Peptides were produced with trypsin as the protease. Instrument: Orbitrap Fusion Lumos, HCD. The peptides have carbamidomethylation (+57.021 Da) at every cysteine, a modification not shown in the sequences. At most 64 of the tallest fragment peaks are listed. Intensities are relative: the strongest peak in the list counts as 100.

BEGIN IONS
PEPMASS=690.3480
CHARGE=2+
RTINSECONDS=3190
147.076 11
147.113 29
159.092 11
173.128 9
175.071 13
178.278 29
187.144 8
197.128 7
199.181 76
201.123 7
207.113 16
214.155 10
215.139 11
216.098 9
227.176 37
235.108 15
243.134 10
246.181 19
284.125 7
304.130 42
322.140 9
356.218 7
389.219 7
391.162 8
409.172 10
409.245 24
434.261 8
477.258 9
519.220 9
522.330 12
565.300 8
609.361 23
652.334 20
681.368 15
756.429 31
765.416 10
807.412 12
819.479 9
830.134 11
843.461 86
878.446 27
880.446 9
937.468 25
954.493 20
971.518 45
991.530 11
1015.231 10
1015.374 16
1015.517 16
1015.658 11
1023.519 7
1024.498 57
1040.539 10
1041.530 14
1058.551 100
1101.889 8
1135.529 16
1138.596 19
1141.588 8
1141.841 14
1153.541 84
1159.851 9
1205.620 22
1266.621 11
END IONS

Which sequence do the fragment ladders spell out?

Given a precursor m/z of 690.3480 and a charge of 2+, the neutral mass equals 1378.681 Da.

y ladder, read from the C-terminal end, beginning with water plus a proton (19.018):
y1 147.113: +128.095 = K
y2 246.181: +99.068 = V
y3 409.245: +163.064 = Y
y4 522.330: +113.085 = L/I
y5 609.361: +87.031 = S
y6 756.429: +147.068 = F
y7 843.461: +87.032 = S
y8 971.518: +128.057 = Q
y9 1058.551: +87.033 = S
y10 1205.620: +147.069 = F
MH+ - last y ion: 174.07 = a gap consistent with S + S

b series (read from the N-terminus; start 1.007, a proton):
b2 175.071: +174.064 = a gap consistent with S + S
b3 322.140: +147.069 = F
b4 409.172: +87.032 = S

From these steps alone: [174.064]FSQSFSLYVK. L is written for L/I.

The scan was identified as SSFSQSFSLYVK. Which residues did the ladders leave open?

The gap of 174.064 is SS, calculated 174.064.
Calculated mass 1378.677 Da; observed 1378.681 Da.

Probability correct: 99%
Fragment matches:
- a2+, 147.076
- y1+, 147.113
- int. SL-CO, 173.128
- b2+, 175.071
- int. SL, 201.123
- int. SF-CO, 207.113
- int. SQ, 216.098
- int. SF, 235.108
- y2+, 246.181
- b3-H2O+, 304.130
- b3+, 322.140
- b4-H2O+, 391.162
- b4+, 409.172
- y3+, 409.245
- y8-H2O++, 477.258
- b5-H2O+, 519.220
- y4+, 522.330
- y5+, 609.361
- y6+, 756.429
- y7+, 843.461
- y8-NH3+, 954.493
- y8+, 971.518
- y9-H2O+, 1040.539
- y9-NH3+, 1041.530
- y9+, 1058.551
- y10+, 1205.620
Likely co-fragmented peptide: LLESGDLSMSSIK/2 at m/z 690.36, with b2+ 227.176, b3+ 356.218, y4+ 434.261, y5+ 565.300, y6+ 652.334, y7+ 765.416, y8+ 880.446, y9+ 937.468, y10+ 1024.498, y11+ 1153.541, y12+ 1266.621